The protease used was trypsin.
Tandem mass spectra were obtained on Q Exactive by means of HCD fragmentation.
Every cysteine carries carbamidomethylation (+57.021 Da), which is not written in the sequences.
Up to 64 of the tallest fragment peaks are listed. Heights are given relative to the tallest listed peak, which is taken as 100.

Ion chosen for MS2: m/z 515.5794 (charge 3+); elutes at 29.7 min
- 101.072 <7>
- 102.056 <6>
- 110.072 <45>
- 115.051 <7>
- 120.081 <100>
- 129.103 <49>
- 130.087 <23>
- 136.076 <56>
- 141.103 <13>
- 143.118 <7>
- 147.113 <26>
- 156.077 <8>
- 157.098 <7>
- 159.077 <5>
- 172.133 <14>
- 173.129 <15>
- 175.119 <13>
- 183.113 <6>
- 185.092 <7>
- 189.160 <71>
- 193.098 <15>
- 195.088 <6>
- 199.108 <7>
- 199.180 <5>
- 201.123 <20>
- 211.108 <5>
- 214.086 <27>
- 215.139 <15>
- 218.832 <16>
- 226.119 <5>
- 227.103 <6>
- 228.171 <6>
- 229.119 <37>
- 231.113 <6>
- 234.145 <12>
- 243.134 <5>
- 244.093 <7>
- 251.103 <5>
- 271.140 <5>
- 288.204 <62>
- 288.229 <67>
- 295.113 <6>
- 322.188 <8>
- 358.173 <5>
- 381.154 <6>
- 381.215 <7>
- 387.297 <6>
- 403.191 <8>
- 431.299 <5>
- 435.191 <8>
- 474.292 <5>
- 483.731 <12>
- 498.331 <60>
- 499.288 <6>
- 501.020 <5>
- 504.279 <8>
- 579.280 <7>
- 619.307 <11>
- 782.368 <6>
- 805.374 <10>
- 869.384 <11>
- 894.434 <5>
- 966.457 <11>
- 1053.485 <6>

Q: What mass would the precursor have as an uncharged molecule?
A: 1543.716 Da, which is the difference m/z − 1.00728 multiplied by 3.

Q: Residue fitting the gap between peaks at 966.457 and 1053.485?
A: Observed difference: 87.028. Matching residue: serine (S). Residue mass: 87.032.

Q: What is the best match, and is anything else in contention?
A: LSAGYSPSYDK[GG]DK (prob. 0.99)

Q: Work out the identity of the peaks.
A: 136.076 = Imm-Y, 129.103 = y1-H2O, 147.113 = y1, 130.087 = y1-NH3, 201.123 = b2, 173.129 = a2, 483.731 = y7^2+, 966.457 = y7, 619.307 = y4, 435.191 = int(YSPS), 504.279 = y3, 579.280 = b6, 1053.485 = y8, 183.113 = b2-H2O, 782.368 = y5

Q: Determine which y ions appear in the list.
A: y1, y3, y4, y5, y7 and y8.

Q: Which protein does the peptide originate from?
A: ELMO domain-containing protein 3 (ELMOD3, Q96FG2), residues 22 to 34.

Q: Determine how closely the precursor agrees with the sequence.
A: Calculated m/z: 515.5791; error: +0.6 ppm.

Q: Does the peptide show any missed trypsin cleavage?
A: No missed sites.